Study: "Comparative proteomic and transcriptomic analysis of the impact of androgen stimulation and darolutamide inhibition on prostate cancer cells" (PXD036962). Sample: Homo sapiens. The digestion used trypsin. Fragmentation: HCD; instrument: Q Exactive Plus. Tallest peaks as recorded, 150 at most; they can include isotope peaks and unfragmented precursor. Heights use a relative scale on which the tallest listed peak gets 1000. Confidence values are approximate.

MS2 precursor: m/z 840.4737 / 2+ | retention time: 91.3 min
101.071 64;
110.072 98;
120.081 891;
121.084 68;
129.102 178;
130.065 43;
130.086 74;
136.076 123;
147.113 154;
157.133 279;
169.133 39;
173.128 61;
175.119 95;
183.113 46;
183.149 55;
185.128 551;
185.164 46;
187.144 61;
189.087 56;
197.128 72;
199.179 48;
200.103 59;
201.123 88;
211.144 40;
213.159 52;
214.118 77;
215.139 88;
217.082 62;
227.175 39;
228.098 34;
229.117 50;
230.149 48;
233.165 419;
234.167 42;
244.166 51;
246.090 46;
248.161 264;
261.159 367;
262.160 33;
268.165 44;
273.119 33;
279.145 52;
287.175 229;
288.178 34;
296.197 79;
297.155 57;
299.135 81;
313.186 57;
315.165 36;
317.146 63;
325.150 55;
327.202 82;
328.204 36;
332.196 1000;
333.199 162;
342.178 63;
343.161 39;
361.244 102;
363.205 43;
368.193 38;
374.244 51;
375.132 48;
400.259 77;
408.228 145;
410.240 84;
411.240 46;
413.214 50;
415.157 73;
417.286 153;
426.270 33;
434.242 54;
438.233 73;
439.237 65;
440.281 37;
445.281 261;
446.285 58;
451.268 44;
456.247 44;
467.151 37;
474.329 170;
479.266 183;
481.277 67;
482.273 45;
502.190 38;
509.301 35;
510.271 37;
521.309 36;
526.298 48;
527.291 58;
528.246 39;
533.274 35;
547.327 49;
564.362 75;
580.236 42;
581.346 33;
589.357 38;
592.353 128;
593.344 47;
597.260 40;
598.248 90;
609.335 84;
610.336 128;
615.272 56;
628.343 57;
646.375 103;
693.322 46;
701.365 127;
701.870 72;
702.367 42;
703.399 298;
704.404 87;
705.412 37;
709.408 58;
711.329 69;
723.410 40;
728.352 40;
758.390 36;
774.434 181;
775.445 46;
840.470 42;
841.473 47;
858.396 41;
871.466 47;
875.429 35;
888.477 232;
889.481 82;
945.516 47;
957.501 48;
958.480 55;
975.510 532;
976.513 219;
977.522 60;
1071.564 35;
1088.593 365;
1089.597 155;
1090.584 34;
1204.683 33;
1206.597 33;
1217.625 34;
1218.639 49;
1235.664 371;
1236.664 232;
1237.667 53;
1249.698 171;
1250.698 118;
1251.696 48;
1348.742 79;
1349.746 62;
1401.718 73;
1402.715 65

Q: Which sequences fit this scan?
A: AIFIFLSNAGGDLITK [high]

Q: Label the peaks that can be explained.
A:
b3	332.20
imm. F	120.08
b2	185.13
y10	975.51
internal IF-CO	233.17
y12	1235.66
internal IF	261.16
y11	1088.59
y7	703.40
a2	157.13
y2	248.16
b4	445.28
y9	888.48
y12 iso1	1236.66
y10 iso1	976.51
y8	774.43
y1-H2O	129.10
y4	474.33
b3 iso1	333.20
y11 iso1	1089.60
y1	147.11
a4	417.29
internal FIF	408.23
b5	592.35
y6	646.38
y3	361.24
internal LS	201.12
internal IT	215.14
y7 iso1	704.40
y12-H2O^2+	609.34
y9 iso1	889.48
y13	1348.74
y1-NH3	130.09
internal IT-H2O	197.13
imm. F iso1	121.08
y13 iso1	1349.75
internal LS-CO	173.13
internal IT-CO	187.14
y10 iso2	977.52
b4 iso1	446.29
internal LSN-H2O	297.16
y10-NH3	958.48
y12 iso2	1237.67
internal IFI	374.24
internal DL	229.12
y12-NH3	1218.64
internal LI-CO	199.18
y10-H2O	957.50
y2-H2O	230.15
internal LS-H2O	183.11
precursor^2+	840.47
internal IF-CO iso1	234.17
internal LI	227.18
internal GGDL	343.16
y5	589.36
y7 iso2	705.41
internal IFIF	521.31
internal LSN	315.17
y11-NH3	1071.56
internal IF iso1	262.16
internal SNA	273.12

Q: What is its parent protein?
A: Torsin-1B (TOR1B, O14657), residues 208 to 223.

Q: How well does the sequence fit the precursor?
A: The theoretical value, m/z 840.4720, yields a relative error of +2.0 ppm.

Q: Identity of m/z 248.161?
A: Ion: y2. m/z: 248.161. Corresponds to the last 2 residues (TK), charge 1+.